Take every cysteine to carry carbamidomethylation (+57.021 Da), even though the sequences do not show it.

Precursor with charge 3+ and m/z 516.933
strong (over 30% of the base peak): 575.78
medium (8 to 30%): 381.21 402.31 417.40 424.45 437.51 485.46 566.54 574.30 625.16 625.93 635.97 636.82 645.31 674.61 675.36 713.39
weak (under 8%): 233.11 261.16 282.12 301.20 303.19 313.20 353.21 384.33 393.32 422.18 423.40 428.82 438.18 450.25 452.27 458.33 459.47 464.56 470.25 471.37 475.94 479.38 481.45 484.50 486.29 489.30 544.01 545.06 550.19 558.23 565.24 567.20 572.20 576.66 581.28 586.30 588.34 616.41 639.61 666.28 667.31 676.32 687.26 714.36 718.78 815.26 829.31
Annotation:
313.20,y3+ +GAR[+10.0083]
565.24,y5+ +HD
666.28,y6+ +T
402.31,y7++ +H
575.78,y10++ +YLA
625.16,y11++ +V
417.40,y11+++
675.36,b6+
485.46,y9-H2O++
381.21,b4-H2O+
676.32,b6+ 13C
Candidates, best first:
1) EAVVYLAHTHDGAR[+10.0083] [99%]
Calculated monoisotopic mass: 1547.7720 Da | Bonds covered: 7 of 13 | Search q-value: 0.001 | Residues the ladder does not order: E1-V3, Y5-L6, H10-D11, G12-R14

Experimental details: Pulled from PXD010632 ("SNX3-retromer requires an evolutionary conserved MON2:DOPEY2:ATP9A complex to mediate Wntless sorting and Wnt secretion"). organism=Homo sapiens. The sample: strain: RPE-1; material: cell lysate; extract: GFP nanotrap immunoprecipitation; silac channels: GFP (light), GFP-SNX3 (medium), GFP-SNX12 (heavy). Enzyme: trypsin. Note that the data were acquired on LTQ Orbitrap Velos with CID fragmentation. Fragments were measured at unit resolution, so match them within 0.5 m/z.